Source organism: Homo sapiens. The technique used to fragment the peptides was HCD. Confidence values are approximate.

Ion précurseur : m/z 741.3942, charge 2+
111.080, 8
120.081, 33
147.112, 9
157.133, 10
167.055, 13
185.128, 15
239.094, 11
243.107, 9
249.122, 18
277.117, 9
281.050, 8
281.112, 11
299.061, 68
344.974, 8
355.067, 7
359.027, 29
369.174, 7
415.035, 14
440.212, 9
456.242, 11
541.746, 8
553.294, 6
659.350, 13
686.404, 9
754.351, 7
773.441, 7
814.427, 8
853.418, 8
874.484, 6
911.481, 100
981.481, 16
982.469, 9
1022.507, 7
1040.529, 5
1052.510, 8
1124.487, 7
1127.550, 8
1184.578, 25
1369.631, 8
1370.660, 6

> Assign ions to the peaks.
mz,ion
147.112,y1
814.427,y8
911.481,y9
456.242,y9^2
1040.529,y10
1127.550,y11
1184.578,y12
185.128,b2
1022.507,b11
553.294,b6-H2O
157.133,a2

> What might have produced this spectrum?
1) ALIGSEPGPAEELAK - near certain, 99%

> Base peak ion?
The peak at m/z 911.481 comes from y9, that is, the last 9 residues (PGPAEELAK), charge 1+.

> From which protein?
ATP-dependent RNA helicase DHX8 (DHX8, Q14562), residues 10 to 24.